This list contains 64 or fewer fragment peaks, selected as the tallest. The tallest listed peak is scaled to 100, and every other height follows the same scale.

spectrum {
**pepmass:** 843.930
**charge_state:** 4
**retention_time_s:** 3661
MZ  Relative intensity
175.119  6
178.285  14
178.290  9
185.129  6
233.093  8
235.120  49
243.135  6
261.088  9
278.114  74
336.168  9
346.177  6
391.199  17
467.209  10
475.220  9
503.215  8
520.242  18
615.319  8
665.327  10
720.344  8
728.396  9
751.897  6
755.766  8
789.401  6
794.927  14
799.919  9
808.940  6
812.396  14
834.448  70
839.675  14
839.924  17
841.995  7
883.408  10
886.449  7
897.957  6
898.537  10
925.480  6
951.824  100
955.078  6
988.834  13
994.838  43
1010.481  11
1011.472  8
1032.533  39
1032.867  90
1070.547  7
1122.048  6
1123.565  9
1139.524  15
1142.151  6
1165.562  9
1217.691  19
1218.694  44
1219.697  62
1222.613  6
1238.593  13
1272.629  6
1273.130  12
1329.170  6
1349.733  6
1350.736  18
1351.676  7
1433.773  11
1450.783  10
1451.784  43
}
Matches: {"YNIEPVITLSHFEMPLHLVQQYGSWTNR": "99%"}
Modified residues: none
Molecular formula: C155H230N40O43S
Theoretical neutral mass: 3371.6761 Da
Share of listed intensity explained: 49%
Bonds covered: 16 of 27
Organism: Escherichia coli
Measured neutral mass: 3371.691 Da
Fragment matches:
175.119  y1
261.088  b2-NH3
278.114  b2
391.199  b3
503.215  b4-NH3
520.242  b4
720.344  y6
839.675  parent-NH3++++
839.924  parent-NH3++++ iso1
883.408  y7
886.449  b15++
951.824  y24+++
994.838  y25+++
1011.472  y8
1032.533  y26+++
1032.867  y26+++ iso1
1070.547  y27+++
1122.048  y18++
1139.524  y9
1165.562  y19++
1238.593  y10
1272.629  y21++
1273.130  y21++ iso1
1329.170  y22++
1351.676  y11

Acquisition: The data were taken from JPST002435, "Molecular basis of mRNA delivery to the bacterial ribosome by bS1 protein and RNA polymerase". The sample was obtained from Escherichia coli. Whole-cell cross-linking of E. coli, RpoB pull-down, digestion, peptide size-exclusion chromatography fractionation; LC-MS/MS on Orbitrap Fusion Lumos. Recorded for this sample: fraction: peptide SEC fraction 6. The sample was digested using trypsin. Fragmentation by HCD; spectra measured on Orbitrap Fusion Lumos.